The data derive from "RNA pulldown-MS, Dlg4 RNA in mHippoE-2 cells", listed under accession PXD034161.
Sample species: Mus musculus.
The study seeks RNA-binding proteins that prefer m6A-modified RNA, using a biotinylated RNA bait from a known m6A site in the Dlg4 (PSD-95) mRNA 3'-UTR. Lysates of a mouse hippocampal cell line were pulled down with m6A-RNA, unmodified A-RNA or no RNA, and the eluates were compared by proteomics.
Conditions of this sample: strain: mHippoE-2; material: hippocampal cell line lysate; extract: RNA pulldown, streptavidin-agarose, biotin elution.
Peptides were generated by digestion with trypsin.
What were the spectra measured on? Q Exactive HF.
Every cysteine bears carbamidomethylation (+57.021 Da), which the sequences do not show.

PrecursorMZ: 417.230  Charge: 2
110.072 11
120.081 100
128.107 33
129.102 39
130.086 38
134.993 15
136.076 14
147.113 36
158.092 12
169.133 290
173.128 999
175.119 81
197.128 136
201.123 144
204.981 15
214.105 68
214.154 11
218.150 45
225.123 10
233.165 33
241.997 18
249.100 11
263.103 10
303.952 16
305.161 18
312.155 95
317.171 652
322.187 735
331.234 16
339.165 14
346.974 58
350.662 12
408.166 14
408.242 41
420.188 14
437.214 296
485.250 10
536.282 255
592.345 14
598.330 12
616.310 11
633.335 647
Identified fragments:
175.119: y1
322.187: y2
437.214: y3
536.282: y4
633.335: y5
317.171: y5++
201.123: b2
158.092: y1-NH3
305.161: y2-NH3
420.188: y3-NH3
616.310: y5-NH3
173.128: a2
169.133: int(PV-CO)
197.128: int(PV)
263.103: int(DF)
312.155: int(PVD)
120.081: imm F
Proposed peptide: SLPVDFR
Confidence in the match: 0.99
Mods: none
Formula: C38H60N10O11
Matched intensity: 88%
Cleavages seen: 5 of 6
Source protein: Endoribonuclease Dicer (Dicer1, Q8R418)
Neutral mass: 832.445 Da
Residues the ladder does not order: S1-L2